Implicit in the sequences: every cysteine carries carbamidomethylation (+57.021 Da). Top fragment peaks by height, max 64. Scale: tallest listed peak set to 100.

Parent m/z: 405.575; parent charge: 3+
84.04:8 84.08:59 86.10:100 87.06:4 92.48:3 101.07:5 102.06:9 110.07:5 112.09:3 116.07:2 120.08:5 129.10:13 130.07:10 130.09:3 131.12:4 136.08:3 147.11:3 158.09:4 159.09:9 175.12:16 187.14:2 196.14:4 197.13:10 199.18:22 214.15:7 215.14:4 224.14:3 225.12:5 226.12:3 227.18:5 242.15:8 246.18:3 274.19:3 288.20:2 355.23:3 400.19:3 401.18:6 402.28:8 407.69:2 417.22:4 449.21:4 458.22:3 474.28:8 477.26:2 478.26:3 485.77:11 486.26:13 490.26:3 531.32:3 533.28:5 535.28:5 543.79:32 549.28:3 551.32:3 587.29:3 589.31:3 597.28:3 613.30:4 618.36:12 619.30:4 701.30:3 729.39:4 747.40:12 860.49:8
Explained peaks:
- imm(E-H2O), 84.04
- imm(K-NH3), 84.08
- imm(L/I), 86.10
- imm(Q), 101.07
- imm(E), 102.06
- imm(R-NH3), 112.09
- y1-H2O, 129.10
- y1-NH3, 130.09
- y1, 147.11
- a2, 199.18
- b2, 227.18
- b3, 355.23
- y3, 402.28
- y8-H2O++, 485.77
- y8-NH3++, 486.26
- y4, 531.32
- y9++, 551.32
- y5, 618.36
- y6-H2O, 729.39
- y6, 747.40
- y7, 860.49
First choice: LLQLESEVRK
Posterior probability: 80%
Could also be: LQLLESQKQK (15%)
The evidence is split between these peptides.
Measured neutral mass: 1213.703 Da

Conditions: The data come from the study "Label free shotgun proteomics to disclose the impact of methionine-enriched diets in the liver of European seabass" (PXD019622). The analysed material came from Dicentrarchus labrax. Conditions of this sample: material: liver; time: 85 days of feeding. Enzymatic digestion was performed using trypsin. Spectra from Q Exactive.